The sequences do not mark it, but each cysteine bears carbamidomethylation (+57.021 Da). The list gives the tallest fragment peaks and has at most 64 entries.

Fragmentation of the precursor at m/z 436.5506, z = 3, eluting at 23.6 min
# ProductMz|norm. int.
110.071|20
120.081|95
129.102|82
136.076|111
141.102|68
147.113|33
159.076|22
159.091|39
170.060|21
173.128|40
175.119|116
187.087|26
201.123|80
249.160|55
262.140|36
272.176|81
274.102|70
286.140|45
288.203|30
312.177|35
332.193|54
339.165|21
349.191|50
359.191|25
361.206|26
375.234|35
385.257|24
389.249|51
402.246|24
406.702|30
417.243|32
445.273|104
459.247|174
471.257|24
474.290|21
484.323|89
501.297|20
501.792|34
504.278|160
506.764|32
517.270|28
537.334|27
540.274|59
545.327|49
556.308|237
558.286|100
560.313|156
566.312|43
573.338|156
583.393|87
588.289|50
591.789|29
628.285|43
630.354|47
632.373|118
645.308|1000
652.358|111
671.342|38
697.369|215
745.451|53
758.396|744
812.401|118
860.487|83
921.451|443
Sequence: TGDIYLGEFHR
Probability: 99%
Elemental formula: C59H86N16O18 | Precursor error: -0.5 ppm | Share of listed intensity explained: 48% | Residues the ladder does not order: T1-G2
Peak annotations: y1 at 175.119; y2 at 312.177; y3 at 459.247; y4 at 588.289; y5 at 645.308; y6 at 758.396; y7 at 921.451; b2 at 159.076; b3 at 274.102; y4-NH3^2 at 286.140; y5-NH3 at 628.285; immonium H at 110.071; immonium F at 120.081; immonium Y at 136.076

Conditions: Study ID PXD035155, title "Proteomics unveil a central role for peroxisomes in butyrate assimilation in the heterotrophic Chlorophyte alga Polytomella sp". The sample under study is from Polytomella sp. SAG 198.80. Recorded for this sample: strain: SAG 198.80; material: cells; medium: HAP medium with acetate (1 gC/L); time: exponential growth phase. The proteins were cleaved with trypsin. Instrument | Q Exactive HF.